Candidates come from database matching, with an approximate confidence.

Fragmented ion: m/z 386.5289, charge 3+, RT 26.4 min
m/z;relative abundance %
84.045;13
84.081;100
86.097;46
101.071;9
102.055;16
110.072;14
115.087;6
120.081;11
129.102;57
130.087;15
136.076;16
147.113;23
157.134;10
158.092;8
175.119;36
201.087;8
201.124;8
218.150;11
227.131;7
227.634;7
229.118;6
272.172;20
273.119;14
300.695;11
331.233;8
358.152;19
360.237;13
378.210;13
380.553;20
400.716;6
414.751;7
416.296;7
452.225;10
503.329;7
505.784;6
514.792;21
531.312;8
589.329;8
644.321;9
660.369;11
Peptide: [+57.0215]-YHPDEVGKR
Match probability: 25%
Observed mass: 1156.565 Da
Ion assignments: Imm-E-H2O (84.045), Imm-K-NH3 (84.081), Imm-E (102.055), Imm-H (110.072), Imm-Y (136.076), y1-NH3+ (158.092), y1+ (175.119), b2+ (358.152), y3+ (360.237), y7++ (400.716)

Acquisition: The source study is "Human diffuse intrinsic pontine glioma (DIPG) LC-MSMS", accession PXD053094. Taxon: Homo sapiens. Sample details: material: anti-Flag immunoprecipitate from whole-cell lysate; extract: Flag affinity pull-down, SDS-PAGE gel bands. Cleavage enzyme: trypsin. Spectra from Q Exactive HF, fragmentation method HCD.